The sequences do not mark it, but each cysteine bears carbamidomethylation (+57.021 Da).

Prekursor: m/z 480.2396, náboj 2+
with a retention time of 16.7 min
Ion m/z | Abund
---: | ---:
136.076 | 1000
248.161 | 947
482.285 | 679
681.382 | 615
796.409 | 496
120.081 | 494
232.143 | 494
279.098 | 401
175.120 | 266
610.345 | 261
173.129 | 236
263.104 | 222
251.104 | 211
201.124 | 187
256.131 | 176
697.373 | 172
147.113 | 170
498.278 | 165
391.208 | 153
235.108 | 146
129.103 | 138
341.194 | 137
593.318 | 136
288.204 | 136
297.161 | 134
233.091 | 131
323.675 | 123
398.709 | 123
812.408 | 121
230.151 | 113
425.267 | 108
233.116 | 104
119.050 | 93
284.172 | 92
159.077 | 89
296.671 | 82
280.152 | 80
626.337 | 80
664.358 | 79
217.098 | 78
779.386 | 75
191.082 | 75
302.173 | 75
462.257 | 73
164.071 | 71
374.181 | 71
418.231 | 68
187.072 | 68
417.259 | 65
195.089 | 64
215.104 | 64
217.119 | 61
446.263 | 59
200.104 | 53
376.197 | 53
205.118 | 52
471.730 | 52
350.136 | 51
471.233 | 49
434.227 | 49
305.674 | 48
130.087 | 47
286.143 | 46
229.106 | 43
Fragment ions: no ion series assigned
ID: none found
Observed mass: 958.465 Da

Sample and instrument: Sample origin: Homo sapiens. The digestion used trypsin. Data were collected with HCD fragmentation on Q Exactive.